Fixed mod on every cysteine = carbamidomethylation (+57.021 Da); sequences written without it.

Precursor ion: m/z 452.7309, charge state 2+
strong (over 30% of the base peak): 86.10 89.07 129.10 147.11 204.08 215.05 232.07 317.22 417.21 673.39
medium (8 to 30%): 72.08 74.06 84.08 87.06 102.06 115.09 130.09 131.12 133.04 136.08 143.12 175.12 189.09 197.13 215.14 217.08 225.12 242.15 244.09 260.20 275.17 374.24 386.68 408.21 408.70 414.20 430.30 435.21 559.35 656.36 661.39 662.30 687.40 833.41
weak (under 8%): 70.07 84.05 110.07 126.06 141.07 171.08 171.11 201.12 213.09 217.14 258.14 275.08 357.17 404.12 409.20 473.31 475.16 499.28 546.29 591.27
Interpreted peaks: 147.11 (y1 +K), 260.20 (y2 +I), 317.22 (y3 +G), 430.30 (y4 +L), 559.35 (y5 +E), 673.39 (y6 +N), 833.41 (y7 +C), 417.21 (y7++), 232.07 (b2 +AC), 475.16 (b4 +NE), 129.10 (y1-H2O), 130.09 (y1-NH3), 656.36 (y6-NH3), 408.21 (y7-H2O++), 408.70 (y7-NH3++), 204.08 (a2), 143.12 (internal LG-CO), 171.11 (internal LG), 244.09 (internal NE), 275.08 (internal CN), 357.17 (internal NEL), 404.12 (internal CNE), 414.20 (internal NELG), 84.05 (immonium E-H2O), 84.08 (immonium K-NH3), 86.10 (immonium L/I), 87.06 (immonium N), 102.06 (immonium E), 133.04 (immonium C(cam))
First choice: ACNELGIK
Match probability: 99%
Mods: only the fixed ones; Precursor mass error: -1.3 ppm; Bonds covered: 7 of 7; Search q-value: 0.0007; Taxon: Psylliodes chrysocephalus; Neutral mass: 903.447 Da; Residues the ladder does not order: none

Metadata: The sample was obtained from Psylliodes chrysocephalus. Sample conditions: material: whole body, adult females (pool of 4). Cleaved with trypsin. Instrument used: Q Exactive. Fragmentation used: HCD.